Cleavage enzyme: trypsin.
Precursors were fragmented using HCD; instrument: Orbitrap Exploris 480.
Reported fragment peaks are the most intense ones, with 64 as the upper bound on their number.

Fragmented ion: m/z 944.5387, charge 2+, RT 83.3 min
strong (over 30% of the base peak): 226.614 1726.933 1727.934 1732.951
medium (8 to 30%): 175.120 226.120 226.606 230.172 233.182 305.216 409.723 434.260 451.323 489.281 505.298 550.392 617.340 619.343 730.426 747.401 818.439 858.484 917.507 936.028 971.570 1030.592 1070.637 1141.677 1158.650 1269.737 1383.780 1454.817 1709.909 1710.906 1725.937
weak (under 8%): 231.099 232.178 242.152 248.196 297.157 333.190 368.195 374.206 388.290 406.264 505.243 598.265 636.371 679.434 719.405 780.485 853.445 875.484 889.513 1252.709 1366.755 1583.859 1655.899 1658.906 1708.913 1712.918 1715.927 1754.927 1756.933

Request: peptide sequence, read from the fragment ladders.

The precursor sits at m/z 944.5387 with charge 2+, so the neutral mass is 1887.063 Da.

y ladder from the C-terminus, baseline water + proton = 19.018:
y1 175.120: +156.102 = R
y3 333.190: +158.070 = a gap that fits A + S, or G + T (order open)
y 489.281: +156.091 = a gap that fits R, or G + V (order open)
y 617.340: +128.059 = Q
y 730.426: +113.086 = L/I
y 858.484: +128.058 = Q
y 971.570: +113.086 = L/I
y 1070.637: +99.067 = V
y 1141.677: +71.040 = A
y 1269.737: +128.060 = Q
y 1383.780: +114.043 = N
y 1454.817: +71.037 = A
What is left from the last y ion to MH+: 433.25 = E with the terminal +304.21

The b ions, taken from the N-terminus, build up from a proton (1.007):
b1 434.260: +433.253 = E with the terminal +304.21
b2 505.298: +71.038 = A
b3 619.343: +114.045 = N
b4 747.401: +128.058 = Q
b5 818.439: +71.038 = A
b6 917.507: +99.068 = V
b7 1030.592: +113.085 = L/I
b8 1158.650: +128.058 = Q

That gives [+304.2071]-EANQAVLQLQ<gap 156.091><gap 158.070>R; these steps do not settle the rest. Read L as L or I.

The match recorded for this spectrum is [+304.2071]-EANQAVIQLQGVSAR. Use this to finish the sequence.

156.091 Da is GV, whose residues add up to 156.090.
158.070 Da is SA, whose residues add up to 158.069.
Its calculated mass is 1887.050 Da, and the precursor gives 1887.063.

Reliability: 0.99
Marked peaks: y1 +R (175.120), y3 +SA (333.190), y5 +GV (489.281), y6 +Q (617.340), y7 +L (730.426), y8 +Q (858.484), y9 +I (971.570), y10 +V (1070.637), y11 +A (1141.677), y12 +Q (1269.737), y13 +N (1383.780), y14 +A (1454.817), b1 +[+304.2071]-E (434.260), b2 +A (505.298), b3 +N (619.343), b4 +Q (747.401), b5 +A (818.439), b6 +V (917.507), b7 +I (1030.592), b8 +Q (1158.650), y12-NH3 (1252.709), y13-NH3 (1366.755), y14-NH3^2 (719.405), a1 (406.264), a6 (889.513), precursor-NH3^2 (936.028), internal IQ (242.152), tag ion (305.216)